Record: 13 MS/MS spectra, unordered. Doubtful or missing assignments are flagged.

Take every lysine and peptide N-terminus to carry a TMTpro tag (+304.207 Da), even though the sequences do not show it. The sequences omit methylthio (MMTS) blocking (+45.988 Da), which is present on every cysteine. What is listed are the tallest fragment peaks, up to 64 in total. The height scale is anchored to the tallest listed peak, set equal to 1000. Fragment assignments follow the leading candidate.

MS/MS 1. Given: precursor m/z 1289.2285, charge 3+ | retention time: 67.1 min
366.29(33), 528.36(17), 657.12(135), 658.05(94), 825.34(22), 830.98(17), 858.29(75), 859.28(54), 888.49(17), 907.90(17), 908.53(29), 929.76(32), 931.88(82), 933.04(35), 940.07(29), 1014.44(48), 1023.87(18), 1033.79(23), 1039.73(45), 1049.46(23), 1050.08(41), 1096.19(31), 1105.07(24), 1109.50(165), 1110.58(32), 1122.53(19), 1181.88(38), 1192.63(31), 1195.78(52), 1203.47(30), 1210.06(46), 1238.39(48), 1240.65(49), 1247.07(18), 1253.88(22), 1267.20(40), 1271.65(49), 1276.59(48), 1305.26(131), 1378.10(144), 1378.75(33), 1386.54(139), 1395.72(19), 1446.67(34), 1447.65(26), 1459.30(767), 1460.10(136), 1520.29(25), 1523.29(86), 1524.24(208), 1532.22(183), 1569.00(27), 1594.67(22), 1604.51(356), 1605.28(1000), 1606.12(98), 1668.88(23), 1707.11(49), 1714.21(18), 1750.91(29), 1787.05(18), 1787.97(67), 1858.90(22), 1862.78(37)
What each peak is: none
Likeliest peptide: not identified

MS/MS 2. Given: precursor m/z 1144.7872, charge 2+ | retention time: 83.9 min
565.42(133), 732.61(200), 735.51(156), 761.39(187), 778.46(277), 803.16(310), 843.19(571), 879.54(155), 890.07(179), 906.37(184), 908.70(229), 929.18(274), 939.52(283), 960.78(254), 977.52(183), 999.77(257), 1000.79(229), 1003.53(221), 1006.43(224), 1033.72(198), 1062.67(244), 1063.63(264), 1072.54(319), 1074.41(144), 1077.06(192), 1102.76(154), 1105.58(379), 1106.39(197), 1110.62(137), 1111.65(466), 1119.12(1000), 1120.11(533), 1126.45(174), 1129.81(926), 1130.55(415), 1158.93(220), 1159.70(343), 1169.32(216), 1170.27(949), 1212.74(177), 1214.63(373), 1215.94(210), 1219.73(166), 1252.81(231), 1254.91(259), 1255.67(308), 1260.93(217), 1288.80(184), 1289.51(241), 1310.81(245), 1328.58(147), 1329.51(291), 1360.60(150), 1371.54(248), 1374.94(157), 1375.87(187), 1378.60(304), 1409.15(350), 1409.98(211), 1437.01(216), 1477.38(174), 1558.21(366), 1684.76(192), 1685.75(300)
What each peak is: none
Likeliest peptide: not identified

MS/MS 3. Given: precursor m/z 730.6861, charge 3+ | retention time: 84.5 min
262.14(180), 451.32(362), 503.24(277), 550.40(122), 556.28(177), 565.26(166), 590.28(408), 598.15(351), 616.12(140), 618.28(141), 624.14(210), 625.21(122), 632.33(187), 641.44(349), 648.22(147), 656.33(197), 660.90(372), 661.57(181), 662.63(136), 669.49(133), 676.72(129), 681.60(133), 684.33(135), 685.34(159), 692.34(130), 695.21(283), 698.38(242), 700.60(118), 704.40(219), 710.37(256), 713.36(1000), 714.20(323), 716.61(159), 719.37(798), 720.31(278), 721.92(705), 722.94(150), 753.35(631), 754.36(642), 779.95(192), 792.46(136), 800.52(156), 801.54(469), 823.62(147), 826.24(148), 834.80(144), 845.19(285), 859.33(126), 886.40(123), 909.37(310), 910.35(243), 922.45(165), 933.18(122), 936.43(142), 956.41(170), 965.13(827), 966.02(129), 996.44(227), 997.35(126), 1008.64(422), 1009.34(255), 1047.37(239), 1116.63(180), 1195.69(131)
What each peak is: none
Likeliest peptide: no reliable match

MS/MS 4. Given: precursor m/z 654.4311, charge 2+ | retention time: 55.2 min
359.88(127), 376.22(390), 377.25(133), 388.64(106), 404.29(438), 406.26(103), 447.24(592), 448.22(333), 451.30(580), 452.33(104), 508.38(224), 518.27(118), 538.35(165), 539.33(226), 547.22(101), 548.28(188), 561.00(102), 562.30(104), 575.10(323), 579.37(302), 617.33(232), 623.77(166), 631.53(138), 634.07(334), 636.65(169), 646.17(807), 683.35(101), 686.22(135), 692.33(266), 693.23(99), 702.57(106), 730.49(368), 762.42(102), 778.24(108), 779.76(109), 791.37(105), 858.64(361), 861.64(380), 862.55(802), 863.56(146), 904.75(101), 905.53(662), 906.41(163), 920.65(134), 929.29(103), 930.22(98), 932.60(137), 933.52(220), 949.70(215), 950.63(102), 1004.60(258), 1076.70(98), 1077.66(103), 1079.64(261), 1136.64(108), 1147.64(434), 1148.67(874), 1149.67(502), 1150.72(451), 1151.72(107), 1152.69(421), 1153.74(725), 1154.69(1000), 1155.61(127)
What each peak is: none
Likeliest peptide: no confident match

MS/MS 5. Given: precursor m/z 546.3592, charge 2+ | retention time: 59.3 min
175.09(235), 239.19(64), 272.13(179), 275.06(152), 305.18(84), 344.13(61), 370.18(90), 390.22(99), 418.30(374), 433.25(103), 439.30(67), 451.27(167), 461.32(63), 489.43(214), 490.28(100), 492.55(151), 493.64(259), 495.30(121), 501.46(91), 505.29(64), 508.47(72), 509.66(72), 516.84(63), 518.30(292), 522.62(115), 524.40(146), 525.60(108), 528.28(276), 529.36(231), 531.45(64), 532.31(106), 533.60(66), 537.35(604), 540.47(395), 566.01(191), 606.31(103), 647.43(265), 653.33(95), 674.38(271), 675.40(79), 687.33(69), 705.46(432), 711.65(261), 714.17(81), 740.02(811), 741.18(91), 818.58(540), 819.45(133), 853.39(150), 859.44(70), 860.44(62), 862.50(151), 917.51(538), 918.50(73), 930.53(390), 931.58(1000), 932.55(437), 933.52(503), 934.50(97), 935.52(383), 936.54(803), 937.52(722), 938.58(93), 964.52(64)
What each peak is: 537.35 [prec-H2O++], 818.58 [b5], 917.51 [b6], 705.46 [b4], 418.30 [b1], 674.38 [y6], 175.09 [y1], 819.45 [b5 isotope], 606.31 [b3], 390.22 [a1], 675.40 [y6 isotope], 918.50 [b6 isotope], 687.33 [b4-H2O], 505.29 [b2]
Likeliest peptide: LSTVLVR
Confidence: favoured, 75%
Runners-up: none of these [outside chance, 25%]

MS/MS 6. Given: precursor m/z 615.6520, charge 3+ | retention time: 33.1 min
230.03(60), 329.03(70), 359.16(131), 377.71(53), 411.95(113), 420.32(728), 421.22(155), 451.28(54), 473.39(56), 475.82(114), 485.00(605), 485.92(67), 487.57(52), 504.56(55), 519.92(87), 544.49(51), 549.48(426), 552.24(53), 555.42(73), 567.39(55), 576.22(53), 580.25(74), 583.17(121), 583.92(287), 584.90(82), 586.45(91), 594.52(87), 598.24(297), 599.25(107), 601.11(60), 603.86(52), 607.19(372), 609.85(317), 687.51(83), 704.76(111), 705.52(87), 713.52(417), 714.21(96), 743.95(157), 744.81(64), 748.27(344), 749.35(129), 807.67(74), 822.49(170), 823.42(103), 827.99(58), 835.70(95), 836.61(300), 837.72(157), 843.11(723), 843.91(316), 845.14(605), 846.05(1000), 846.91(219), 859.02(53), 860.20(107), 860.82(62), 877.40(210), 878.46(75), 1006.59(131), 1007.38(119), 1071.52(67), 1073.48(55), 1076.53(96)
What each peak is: 420.32 [y7++ or b1], 485.00 [y8++], 549.48 [y9++], 713.52 [y12++], 748.27 [b4], 877.40 [b5], 743.95 [b10++], 1006.59 [b6], 359.16 [y3], 749.35 [b4 isotope], 475.82 [y8-H2O++ or y12+++], 835.70 [b12++], 687.51 [b9++], 878.46 [b5 isotope], 552.24 [b7++]
Likeliest peptide: DQAEEEPNRIPSR
Confidence: favoured, 70%
Runners-up: none of these [outside chance, 30%]

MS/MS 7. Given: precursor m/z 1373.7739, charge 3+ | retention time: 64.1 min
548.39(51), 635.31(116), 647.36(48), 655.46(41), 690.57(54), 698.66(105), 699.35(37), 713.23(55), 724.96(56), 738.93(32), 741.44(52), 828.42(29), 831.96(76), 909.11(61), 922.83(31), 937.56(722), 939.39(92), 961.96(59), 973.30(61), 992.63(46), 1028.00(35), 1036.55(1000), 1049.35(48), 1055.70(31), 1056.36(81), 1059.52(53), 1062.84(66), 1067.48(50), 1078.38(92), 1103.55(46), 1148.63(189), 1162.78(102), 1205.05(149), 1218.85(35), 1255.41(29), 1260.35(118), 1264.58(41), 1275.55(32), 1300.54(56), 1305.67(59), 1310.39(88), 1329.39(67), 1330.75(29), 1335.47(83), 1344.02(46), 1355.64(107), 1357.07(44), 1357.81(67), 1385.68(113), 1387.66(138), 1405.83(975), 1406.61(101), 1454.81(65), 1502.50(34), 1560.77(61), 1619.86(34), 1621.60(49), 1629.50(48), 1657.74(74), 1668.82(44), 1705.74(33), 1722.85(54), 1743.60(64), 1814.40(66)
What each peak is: none
Likeliest peptide: unassigned

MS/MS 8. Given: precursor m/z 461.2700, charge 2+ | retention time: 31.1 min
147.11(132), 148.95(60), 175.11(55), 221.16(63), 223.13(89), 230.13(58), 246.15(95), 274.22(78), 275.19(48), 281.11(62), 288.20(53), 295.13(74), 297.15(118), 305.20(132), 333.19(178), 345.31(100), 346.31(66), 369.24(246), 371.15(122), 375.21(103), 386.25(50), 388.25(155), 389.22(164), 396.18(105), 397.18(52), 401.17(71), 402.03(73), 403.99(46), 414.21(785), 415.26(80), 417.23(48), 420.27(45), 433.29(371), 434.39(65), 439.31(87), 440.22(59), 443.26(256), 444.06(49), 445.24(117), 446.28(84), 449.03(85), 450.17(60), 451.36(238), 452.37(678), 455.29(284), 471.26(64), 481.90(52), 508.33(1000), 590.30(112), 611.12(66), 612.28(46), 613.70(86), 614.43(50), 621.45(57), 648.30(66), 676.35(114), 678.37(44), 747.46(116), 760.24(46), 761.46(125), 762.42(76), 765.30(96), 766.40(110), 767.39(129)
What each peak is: none
Likeliest peptide: not identified

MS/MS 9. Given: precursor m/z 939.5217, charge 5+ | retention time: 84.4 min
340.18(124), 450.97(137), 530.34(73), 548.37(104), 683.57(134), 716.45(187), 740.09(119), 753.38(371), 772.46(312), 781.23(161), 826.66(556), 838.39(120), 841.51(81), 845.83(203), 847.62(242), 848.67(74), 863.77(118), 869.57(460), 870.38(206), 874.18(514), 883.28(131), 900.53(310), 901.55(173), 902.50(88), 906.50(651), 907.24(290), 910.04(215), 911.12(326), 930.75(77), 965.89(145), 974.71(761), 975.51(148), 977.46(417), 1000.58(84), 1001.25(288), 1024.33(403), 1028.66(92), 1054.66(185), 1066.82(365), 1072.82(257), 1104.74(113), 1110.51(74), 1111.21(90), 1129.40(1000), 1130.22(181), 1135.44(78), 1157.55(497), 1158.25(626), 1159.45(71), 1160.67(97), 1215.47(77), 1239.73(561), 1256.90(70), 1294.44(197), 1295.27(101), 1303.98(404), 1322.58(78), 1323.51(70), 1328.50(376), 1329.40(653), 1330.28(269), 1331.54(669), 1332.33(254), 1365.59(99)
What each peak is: none
Likeliest peptide: no peptide assigned

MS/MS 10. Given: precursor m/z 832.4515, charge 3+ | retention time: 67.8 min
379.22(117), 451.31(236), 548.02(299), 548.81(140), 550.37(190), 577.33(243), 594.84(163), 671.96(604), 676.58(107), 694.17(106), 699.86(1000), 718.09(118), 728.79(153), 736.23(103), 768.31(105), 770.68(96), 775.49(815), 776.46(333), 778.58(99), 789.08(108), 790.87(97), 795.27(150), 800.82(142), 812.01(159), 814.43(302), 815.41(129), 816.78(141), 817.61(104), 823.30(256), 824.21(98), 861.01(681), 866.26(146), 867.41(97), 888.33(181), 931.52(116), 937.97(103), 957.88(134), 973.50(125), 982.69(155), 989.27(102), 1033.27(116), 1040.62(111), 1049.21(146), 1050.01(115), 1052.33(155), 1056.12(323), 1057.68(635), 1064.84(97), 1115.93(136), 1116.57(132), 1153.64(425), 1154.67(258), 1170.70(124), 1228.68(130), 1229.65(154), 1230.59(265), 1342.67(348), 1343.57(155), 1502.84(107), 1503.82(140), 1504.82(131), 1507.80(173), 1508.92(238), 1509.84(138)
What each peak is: 775.49 [b5], 861.01 [y17++], 671.96 [y13++], 1153.64 [b9], 1342.67 [y13], 776.46 [b5 isotope], 1154.67 [b9 isotope], 594.84 [y11++], 1343.57 [y13 isotope], 728.79 [y14++], 866.26 [y7], 1040.62 [b8], 867.41 [y7 isotope]
Likeliest peptide: TVQAAPPALPGPPGAPVNMYSR
Confidence: favoured, 80%
Runners-up: none of these [outside chance, 20%]

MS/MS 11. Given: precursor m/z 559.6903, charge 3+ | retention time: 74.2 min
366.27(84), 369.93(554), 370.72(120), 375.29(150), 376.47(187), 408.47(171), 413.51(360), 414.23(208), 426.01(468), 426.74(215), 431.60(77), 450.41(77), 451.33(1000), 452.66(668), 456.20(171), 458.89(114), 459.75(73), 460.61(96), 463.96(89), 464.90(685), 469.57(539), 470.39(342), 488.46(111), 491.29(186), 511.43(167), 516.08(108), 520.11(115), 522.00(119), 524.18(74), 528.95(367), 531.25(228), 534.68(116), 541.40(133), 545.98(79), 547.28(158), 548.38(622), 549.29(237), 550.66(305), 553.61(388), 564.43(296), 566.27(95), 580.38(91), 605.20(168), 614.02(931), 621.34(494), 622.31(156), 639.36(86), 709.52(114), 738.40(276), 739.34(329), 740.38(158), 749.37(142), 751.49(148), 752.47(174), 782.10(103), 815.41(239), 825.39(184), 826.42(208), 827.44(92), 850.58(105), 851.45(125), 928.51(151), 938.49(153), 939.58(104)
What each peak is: 451.33 [y1], 614.02 [b9++], 464.90 [b6++], 548.38 [b8-H2O++], 621.34 [y3], 528.95 [b7++], 564.43 [y2], 815.41 [b5], 491.29 [b2], 408.47 [b5++], 622.31 [y3 isotope], 928.51 [b6], 749.37 [y4], 431.60 [y5++]
Likeliest peptide: SVPLNIQGLK
Confidence: probable, 95%

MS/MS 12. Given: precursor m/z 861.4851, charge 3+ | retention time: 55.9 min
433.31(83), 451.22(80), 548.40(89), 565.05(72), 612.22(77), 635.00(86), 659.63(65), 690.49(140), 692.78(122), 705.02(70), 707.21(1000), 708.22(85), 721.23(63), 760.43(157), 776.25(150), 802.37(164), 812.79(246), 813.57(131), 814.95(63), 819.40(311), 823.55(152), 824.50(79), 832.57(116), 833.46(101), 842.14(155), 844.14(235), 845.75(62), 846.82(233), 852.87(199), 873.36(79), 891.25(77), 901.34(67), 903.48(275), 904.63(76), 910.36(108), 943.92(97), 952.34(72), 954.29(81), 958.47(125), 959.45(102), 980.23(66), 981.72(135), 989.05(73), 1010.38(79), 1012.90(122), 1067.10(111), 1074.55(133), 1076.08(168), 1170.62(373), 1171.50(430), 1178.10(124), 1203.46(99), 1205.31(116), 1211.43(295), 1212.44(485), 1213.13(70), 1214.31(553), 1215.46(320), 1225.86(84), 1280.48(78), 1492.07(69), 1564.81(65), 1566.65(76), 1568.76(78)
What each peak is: none
Likeliest peptide: not identified

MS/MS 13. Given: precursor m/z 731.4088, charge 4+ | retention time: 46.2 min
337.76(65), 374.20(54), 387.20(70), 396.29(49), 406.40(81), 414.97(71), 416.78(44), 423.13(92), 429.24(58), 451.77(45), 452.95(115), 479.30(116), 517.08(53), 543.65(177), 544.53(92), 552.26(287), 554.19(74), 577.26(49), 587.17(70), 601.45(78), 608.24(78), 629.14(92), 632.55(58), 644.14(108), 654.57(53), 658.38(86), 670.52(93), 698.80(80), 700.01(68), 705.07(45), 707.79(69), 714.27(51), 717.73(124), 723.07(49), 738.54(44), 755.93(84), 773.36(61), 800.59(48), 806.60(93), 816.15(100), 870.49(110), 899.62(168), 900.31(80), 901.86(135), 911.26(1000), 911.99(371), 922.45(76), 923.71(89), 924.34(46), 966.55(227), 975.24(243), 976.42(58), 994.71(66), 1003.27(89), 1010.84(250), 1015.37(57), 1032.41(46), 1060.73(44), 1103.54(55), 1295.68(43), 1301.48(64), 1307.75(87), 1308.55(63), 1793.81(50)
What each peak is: none
Likeliest peptide: not identified

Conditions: This sample is of Homo sapiens origin. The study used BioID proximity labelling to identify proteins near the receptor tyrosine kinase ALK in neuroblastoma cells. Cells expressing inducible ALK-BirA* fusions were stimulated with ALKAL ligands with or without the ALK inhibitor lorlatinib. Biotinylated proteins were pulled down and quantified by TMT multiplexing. Streptavidin pull-down of biotinylated proteins, on-bead LysC/trypsin digestion, TMTpro 16-plex labelling, high-pH reversed-phase fractionation into 5 fractions; nanoLC C18 on Orbitrap Fusion Lumos, SPS-MS3 reporter quantitation. Recorded for this sample: strain: neuroblastoma cell line expressing inducible ALK-BirA*; material: cells; extract: streptavidin pull-down of biotinylated proteins. Digestion protease: trypsin. How were the spectra acquired? On Orbitrap Fusion Lumos, using CID. Fragments were measured at unit resolution, so match them within 0.5 m/z.